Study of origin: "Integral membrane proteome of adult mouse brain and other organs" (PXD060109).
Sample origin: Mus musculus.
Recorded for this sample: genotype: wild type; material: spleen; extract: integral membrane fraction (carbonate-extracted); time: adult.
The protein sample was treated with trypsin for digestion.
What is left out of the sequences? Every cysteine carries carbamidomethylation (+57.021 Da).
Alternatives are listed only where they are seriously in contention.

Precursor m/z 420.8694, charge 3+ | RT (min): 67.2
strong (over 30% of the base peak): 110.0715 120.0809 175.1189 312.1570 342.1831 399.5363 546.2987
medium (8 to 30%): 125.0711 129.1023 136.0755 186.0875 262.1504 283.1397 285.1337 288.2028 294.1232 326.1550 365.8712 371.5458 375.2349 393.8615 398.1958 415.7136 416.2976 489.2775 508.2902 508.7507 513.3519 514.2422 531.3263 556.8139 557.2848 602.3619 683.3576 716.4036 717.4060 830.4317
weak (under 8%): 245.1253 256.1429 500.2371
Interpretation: M[Oxidation]PWFHGNISR, probability 99%
Mods: oxidation on M1
Formula: C57H81N17O14S
Monoisotopic mass: 1259.5870 Da
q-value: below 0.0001
Measured neutral mass: 1259.586 Da
Interpreted peaks:
* 110.07 = imm(H)
* 120.08 = imm(F)
* 175.12 = y1
* 245.13 = y2-NH3
* 262.15 = y2
* 285.13 = int FH
* 342.18 = y6^2
* 375.23 = y3
* 399.54 = p-CH4SO^3
* 415.71 = y7^2
* 489.28 = y4
* 508.75 = y8^2
* 514.24 = b4-CH4SO
* 546.30 = y5
* 557.28 = y9^2
* 683.36 = y6
* 830.43 = y7